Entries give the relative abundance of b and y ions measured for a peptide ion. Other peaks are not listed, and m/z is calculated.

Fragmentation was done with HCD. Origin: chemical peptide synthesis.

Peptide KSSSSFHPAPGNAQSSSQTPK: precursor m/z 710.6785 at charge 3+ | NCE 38
147.113	22	y1
216.134	28	b2
244.166	100	y2
345.213	24	y3
381.182	46	b7(2+)
429.709	12	b8(2+)
465.227	16	b9(2+)
560.304	16	y5
601.294	60	y12(2+)
624.299	15	b6
634.805	14	b13(2+)
647.336	20	y6
734.368	49	y7
761.358	75	b7
862.427	23	y8
929.448	35	b9
933.464	23	y9
1104.528	12	y11
1201.581	57	y12
1268.602	9	b13
1272.618	11	y13
1369.671	24	y14

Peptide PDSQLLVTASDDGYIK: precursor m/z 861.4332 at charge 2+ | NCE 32
147.113	31	y1
213.087	66	b2
260.197	22	y2
300.119	37	b3
428.178	70	b4
480.282	37	y4
541.262	50	b5
595.309	19	y5
654.346	30	b6
797.368	27	y7
868.405	24	y8
969.452	100	y9
1068.521	79	y10
1181.605	57	y11
1294.689	35	y12

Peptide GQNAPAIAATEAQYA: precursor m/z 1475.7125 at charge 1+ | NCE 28
186.087	3	b2
300.130	2	b3
371.167	16	b4
381.177	7	y3
452.214	4	y4
468.220	5	b5
539.257	10	b6
652.341	73	b7
682.304	7	y6
723.378	65	b8
753.341	11	y7
794.416	58	b9
824.378	30	y8
895.463	40	b10
937.463	12	y9
1024.506	50	b11
1095.543	62	b12
1105.552	100	y11
1176.589	15	y12
1223.601	66	b13
1290.632	8	y13
1386.665	64	b14

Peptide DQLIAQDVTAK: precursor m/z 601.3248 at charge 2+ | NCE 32
147.113	12	y1
218.150	5	y2
244.093	100	b2
319.198	10	y3
357.177	30	b3
418.266	6	y4
470.261	3	b4
533.293	7	y5
541.298	1	b5
661.352	10	y6
732.389	52	y7
845.473	29	y8
958.557	21	y9

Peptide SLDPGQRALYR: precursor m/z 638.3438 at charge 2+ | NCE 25
175.119	1	y1
201.123	1	b2
316.150	1	b3
338.182	1	y2
403.735	1	y6(2+)
451.266	1	y3
480.772	100	y8(2+)
522.303	1	y4
538.286	1	y9(2+)
551.288	1	b10(2+)
754.384	1	b7
938.505	1	b9
1101.569	1	b10

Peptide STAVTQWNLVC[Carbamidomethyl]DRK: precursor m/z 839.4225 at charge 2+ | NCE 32
147.113	1	y1
189.087	13	b2
260.124	77	b3
303.214	43	y2
359.193	28	b4
418.241	12	y3
460.240	14	b5
545.777	5	y8(2+)
578.271	45	y4
588.299	5	b6
609.806	5	y9(2+)
660.330	26	y10(2+)
677.340	39	y5
709.864	13	y11(2+)
745.383	7	y12(2+)
774.378	7	b7
790.424	28	y6
795.906	2	y13(2+)
888.421	6	b8
904.467	73	y7
1001.505	5	b9
1090.546	100	y8
1218.605	47	y9
1319.652	98	y10
1418.721	10	y11
1489.758	6	y12

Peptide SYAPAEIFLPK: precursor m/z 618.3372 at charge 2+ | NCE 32
147.113	4	y1
244.166	32	y2
251.103	91	b2
322.140	15	b3
357.250	8	y3
409.245	1	y7(2+)
419.193	1	b4
457.771	100	y8(2+)
490.230	1	b5
493.289	12	y9(2+)
504.318	8	y4
617.402	7	y5
619.272	1	b6
732.356	1	b7
746.445	14	y6
817.482	21	y7
914.535	51	y8
985.572	18	y9
1148.635	1	y10